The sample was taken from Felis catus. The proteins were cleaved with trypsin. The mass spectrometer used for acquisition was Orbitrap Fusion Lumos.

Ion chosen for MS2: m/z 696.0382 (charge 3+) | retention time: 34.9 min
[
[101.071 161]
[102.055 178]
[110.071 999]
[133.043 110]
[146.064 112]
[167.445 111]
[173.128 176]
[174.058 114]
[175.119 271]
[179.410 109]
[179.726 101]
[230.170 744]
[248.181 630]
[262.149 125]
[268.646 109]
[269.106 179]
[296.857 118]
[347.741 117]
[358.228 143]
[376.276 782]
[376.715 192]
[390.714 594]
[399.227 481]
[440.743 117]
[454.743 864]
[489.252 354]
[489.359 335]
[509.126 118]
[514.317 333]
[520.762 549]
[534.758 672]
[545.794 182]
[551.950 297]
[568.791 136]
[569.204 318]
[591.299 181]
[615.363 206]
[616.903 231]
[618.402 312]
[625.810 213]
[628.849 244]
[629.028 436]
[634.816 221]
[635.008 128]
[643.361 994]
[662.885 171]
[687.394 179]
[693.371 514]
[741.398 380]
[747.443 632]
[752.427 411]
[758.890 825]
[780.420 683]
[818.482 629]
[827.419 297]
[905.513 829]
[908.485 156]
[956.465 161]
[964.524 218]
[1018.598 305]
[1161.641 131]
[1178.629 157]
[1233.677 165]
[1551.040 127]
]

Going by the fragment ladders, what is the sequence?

Precursor: m/z 696.0382; charge: 3+; neutral mass: 2085.093 Da.

y fragments, read from the C-terminus, starting with one water and one proton (19.018):
y1 376.276: +357.258 = K(+229.16)
y2 489.359: +113.083 = L/I
y3 618.402: +129.043 = E
y4 747.443: +129.041 = E
y5 818.482: +71.039 = A
y6 905.513: +87.031 = S
y7 1018.598: +113.085 = L/I
y8 1178.629: +160.031 = C(+57.02)
Gap from the last y ion to MH+: 907.47 = an unread stretch

From a start of one proton (1.007), the b ions read from the N-terminal end:
b1 358.228: +357.221 = Q with the terminal +229.16
b? 514.317: +156.089 = a gap that could be R, or G + V
b? 643.361: +129.044 = E
b? 780.420: +137.059 = H
b? 908.485: +128.065 = Q

What the steps support is (+229.16)-Q[gap 156.089]EHQC(+57.02)LSAEELK(+229.16); they leave the rest open. Leu and Ile weigh the same, so both are written L.

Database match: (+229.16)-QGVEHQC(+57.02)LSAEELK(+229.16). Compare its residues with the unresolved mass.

156.089 = GV (calculated 156.090)
Its calculated mass is 2085.093 Da, and the precursor gives 2085.093.

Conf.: 99%
Fragment matches: 110.071 is Imm-H; 643.361 is b4; 454.743 is b6^2; 905.513 is y6; 376.276 is y1; 230.170 is tag ion; 780.420 is b5; 534.758 is b7^2; 747.443 is y4; 818.482 is y5; 390.714 is b5^2; 752.427 is a5; 489.359 is y2; 514.317 is b3; 618.402 is y3; 1018.598 is y7; 827.419 is y12-H2O^2; 634.816 is b9^2; 625.810 is b9-H2O^2; 615.363 is a4; 591.299 is b8^2; 102.055 is Imm-E; 101.071 is Imm-Q; 1178.629 is y8; 908.485 is b6; 358.228 is b1; 133.043 is Imm-C(cam)